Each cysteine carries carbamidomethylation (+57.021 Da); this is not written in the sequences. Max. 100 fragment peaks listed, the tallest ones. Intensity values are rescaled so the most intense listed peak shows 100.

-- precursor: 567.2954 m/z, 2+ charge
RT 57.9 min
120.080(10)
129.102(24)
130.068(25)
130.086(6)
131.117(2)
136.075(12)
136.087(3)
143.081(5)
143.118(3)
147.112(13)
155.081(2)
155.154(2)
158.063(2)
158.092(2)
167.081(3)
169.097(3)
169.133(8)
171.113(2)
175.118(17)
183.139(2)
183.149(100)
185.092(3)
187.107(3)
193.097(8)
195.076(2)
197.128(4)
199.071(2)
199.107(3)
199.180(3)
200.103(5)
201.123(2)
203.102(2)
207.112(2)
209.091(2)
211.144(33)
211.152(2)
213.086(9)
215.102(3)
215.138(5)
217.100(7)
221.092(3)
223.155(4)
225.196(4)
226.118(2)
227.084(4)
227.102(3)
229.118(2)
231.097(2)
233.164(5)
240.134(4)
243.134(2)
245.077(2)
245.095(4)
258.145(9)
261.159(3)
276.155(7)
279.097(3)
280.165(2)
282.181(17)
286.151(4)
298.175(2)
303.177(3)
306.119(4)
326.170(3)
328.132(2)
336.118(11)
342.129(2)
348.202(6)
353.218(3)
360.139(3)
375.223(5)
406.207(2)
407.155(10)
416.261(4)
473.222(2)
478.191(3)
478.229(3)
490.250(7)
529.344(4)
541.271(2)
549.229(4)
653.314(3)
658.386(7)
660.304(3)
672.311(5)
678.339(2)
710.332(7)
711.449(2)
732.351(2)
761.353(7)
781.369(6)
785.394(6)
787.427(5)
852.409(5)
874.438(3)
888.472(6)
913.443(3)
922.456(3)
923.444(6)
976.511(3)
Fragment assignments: 147.112 y1, 276.155 y2, 375.223 y3, 490.250 y4, 653.314 y5, 710.332 y6, 781.369 y7, 852.409 y8, 923.444 y9, 211.144 b2, 282.181 b3, 353.218 b4, 129.102 y1-H2O, 130.086 y1-NH3, 258.145 y2-H2O, 473.222 y4-NH3, 183.149 a2, 143.081 int. AA, 187.107 int. DV-CO, 193.097 int. GY-CO, 200.103 int. AAG, 201.123 int. VE-CO, 215.102 int. DV, 221.092 int. GY, 229.118 int. VE, 279.097 int. YD, 336.118 int. GYD, 407.155 int. AGYD, 136.075 Imm-Y
Hits: {"(+26)-ALAAAGYDVEK": 0.85}
Modified residues: an acetaldehyde adduct on the N-terminus; Theoretical neutral mass: 1132.5764 Da; Share of listed intensity explained: 53%; Bonds covered: 9 of 10; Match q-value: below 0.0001; Neutral mass: 1132.576 Da

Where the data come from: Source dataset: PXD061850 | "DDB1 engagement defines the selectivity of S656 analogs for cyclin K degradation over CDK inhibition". Sample organism: Homo sapiens. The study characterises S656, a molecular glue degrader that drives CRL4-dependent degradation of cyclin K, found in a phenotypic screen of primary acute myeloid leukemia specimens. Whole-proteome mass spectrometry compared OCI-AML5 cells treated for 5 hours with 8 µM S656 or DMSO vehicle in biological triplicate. Conditions of this sample: strain: OCI-AML5; material: cells. Digested with trypsin. Acquisition: HCD on Q Exactive HF.